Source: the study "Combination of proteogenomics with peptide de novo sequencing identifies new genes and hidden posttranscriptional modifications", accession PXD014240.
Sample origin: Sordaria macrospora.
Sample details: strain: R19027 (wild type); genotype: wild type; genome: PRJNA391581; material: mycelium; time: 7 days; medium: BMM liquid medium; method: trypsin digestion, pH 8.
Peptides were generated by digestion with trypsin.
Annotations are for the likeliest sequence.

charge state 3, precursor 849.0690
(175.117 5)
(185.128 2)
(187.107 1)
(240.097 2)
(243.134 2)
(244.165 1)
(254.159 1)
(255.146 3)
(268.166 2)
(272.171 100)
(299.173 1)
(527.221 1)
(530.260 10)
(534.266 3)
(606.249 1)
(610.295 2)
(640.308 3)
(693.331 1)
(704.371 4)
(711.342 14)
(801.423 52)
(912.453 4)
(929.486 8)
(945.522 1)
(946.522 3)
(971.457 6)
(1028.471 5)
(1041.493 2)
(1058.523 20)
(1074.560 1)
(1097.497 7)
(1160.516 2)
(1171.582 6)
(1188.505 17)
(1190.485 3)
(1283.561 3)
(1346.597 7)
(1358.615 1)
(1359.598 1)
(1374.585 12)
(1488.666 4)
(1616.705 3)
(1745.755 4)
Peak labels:
y1+: 175.117
y2+: 272.171
y4+: 534.266
y6+: 704.371
y7+: 801.423
y8+: 929.486
y9+: 1058.523
b2+: 185.128
b3+: 299.173
b6+: 610.295
b7+: 711.342
b9+: 971.457
b10+: 1028.471
b11+: 1188.505
b12+: 1374.585
b14+: 1616.705
y2-H2O+: 254.159
y2-NH3+: 255.146
y8-NH3+: 912.453
y9-NH3+: 1041.493
b7-H2O+: 693.331
a11+: 1160.516
a12+: 1346.597
int. IE: 243.134
int. PGL: 268.166
int. PGLFD: 530.260
Assignment: AINSSHTPYGC[Carbamidomethyl]WIEQPGLFDPR, 99%
Theoretical neutral mass: 2544.1856 Da; Intensity explained: 87%; Precursor neutral mass: 2544.185 Da; Order not shown by the fragments: A1-I2, S4-H6, P8-Y9, G17-L18, F19-D20